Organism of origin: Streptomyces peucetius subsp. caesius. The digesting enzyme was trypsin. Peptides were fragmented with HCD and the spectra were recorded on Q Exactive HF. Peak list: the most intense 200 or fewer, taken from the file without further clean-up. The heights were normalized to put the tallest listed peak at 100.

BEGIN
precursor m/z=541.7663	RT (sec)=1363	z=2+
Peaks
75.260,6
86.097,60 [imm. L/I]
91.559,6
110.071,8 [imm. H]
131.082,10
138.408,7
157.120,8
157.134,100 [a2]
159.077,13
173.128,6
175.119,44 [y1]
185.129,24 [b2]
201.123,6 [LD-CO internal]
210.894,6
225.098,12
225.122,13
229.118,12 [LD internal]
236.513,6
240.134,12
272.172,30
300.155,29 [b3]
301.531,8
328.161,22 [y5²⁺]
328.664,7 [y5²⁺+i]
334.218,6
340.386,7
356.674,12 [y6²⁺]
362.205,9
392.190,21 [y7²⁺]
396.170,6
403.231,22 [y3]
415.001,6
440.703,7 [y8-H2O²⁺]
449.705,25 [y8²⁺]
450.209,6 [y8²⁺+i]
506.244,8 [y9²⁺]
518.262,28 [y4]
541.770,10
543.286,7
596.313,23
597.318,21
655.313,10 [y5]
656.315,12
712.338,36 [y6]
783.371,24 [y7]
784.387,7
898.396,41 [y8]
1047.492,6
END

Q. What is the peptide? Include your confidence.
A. ALDAGHDLDR
How sure: 0.99

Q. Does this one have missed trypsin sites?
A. Count: 0.